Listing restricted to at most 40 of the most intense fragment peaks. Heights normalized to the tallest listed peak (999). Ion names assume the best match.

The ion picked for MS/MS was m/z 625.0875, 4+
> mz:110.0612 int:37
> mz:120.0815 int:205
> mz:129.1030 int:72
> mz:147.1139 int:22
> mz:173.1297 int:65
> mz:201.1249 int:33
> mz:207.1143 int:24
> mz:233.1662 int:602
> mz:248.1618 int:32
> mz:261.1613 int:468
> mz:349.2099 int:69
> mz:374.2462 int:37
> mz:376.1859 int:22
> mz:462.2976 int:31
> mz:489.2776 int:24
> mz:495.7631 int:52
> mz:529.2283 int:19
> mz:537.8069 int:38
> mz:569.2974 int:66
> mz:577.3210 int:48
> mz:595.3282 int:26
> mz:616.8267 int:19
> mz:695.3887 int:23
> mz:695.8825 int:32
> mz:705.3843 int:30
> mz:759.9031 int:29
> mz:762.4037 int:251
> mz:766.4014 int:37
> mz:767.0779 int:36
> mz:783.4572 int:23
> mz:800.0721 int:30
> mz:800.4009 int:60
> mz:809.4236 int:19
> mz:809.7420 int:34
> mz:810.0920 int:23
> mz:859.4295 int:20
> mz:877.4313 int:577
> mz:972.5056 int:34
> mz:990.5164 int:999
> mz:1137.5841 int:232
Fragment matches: y1-18 129.1030 | y1 147.1139 | a2 173.1297 | b2 201.1249 | y2 248.1618 | y21^3 766.4014
Shortlist:
- TVVIERGDYPGTKNVMGGVLYTK [0.60]
Neutral mass: 2496.321 Da
Looks chimeric with: IFLDGQDITTK, 2+, precursor 625.84. Ions: b2 261.1613 | y3 349.2099 | b3 374.2462 | y5 577.3210 | y7 762.4037 | y8 877.4313 | y9 990.5164 | y10 1137.5841

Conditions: Derived from Acididesulfobacillus acetoxydans. Digestion: trypsin. Setup: Orbitrap Exploris 480, HCD.